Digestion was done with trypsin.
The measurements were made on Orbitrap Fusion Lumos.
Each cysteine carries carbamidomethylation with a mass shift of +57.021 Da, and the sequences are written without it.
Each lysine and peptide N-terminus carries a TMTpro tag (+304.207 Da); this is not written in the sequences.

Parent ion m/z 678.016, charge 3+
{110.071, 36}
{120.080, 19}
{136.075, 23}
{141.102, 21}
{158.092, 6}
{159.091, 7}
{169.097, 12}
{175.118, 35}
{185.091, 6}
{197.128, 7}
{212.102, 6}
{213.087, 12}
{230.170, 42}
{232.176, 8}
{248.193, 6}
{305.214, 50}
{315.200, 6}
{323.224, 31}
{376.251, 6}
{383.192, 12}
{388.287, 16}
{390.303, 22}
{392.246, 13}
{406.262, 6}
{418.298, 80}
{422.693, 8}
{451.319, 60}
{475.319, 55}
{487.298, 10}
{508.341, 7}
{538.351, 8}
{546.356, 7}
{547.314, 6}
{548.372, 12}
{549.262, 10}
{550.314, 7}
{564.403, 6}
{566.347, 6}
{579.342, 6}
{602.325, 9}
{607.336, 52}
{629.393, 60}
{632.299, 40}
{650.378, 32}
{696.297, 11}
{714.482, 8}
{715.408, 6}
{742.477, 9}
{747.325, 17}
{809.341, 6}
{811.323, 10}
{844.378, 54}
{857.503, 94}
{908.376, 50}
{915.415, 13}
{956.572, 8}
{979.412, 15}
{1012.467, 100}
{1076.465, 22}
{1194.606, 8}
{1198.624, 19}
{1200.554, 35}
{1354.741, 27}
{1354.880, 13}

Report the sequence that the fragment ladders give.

Neutral precursor mass: 2031.026 Da, from m/z 678.016 at charge 3+.

From the C-terminus, the y series, with water plus one proton (19.018) as its origin:
y1 175.118: +156.100 = R
y(n) 549.262: +374.144 = residues not identified by this step
y(n) 696.297: +147.035 = M(+15.99)
y(n) 811.323: +115.026 = D
y(n) 908.376: +97.053 = P
y(n) 979.412: +71.036 = A
y(n) 1076.465: +97.053 = P
The whole peptide (MH+) lies 955.57 above the last y ion, matching residues not identified by this step

b series read N-terminus first; origin at a proton (1.007):
b1 418.298: +417.291 = L/I with the terminal +304.21
b2 475.319: +57.021 = G
b4 629.393: +154.074 = a gap, perhaps G + P
b5 742.477: +113.084 = L/I
b6 857.503: +115.026 = D
b7 956.572: +99.069 = V

Reading, N- to C-terminus: LG<gap 154.074>LDVPAPDM[Oxidation]<gap 374.144>R (unresolved stretches are given as masses). L is written for L/I.

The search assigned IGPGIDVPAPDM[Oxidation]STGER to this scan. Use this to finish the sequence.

- PG: calculated 154.074, observed 154.074
- STGE: calculated 374.144, observed 374.144
Whole peptide: calculated 2031.027 Da, measured 2031.026.

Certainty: 99%
Annotated peaks: y1 = 175.118; y5 = 549.262; y6 = 696.297; y7 = 811.323; y8 = 908.376; y9 = 979.412; y10 = 1076.465; b1 = 418.298; b2 = 475.319; b4 = 629.393; b5 = 742.477; b6 = 857.503; b7 = 956.572; y1-17 = 158.092; y6-64 = 632.299; y7-64 = 747.325; y8-64 = 844.378; y9-64 = 915.415; y10-64 = 1012.467; a1 = 390.303; a5 = 714.482; int. GPG = 212.102; int. PGID = 383.192; cleaved tag = 305.214